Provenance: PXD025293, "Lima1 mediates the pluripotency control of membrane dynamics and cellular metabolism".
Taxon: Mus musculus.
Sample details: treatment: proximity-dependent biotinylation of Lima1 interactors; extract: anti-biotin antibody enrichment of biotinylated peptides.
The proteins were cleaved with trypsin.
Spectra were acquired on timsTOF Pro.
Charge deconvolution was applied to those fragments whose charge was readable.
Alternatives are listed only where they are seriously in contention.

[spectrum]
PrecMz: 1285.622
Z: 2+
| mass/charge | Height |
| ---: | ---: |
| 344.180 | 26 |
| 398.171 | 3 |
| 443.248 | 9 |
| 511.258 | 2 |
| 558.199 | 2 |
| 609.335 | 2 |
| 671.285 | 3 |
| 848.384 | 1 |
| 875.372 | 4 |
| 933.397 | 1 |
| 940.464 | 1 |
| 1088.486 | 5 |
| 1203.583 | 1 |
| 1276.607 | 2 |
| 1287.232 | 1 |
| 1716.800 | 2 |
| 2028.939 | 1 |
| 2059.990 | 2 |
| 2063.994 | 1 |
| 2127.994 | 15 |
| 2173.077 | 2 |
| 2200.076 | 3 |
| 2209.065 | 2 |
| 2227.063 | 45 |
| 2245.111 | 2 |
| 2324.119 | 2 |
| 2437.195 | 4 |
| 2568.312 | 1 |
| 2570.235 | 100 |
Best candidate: YYALC[+57.0215]GFGGVLSC[+57.0215]GLTHTAVVPLD
Reliability: 90%
Intensity explained: 92%
Backbone bonds with an ion: 10 of 23
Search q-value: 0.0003
Protein's organism: Mus musculus
Neutral mass: 2569.229 Da
Peptide ends: one end was not made by the enzyme
Order not fixed by the main ion series: Y1-A3, G6-F7, G8-V10, L11-A19
Assigned peaks: [(2570.235, "precursor"), (2227.063, "b21"), (344.180, "y3"), (2127.994, "b20"), (443.248, "y4"), (1088.486, "b10"), (875.372, "b7"), (2437.195, "b23"), (398.171, "b3"), (671.285, "b5"), (2059.990, "y20"), (2324.119, "b22"), (2173.077, "y21"), (1276.607, "precursor-H2O(2+)"), (511.258, "b4"), (2209.065, "b21-H2O"), (2028.939, "b19")]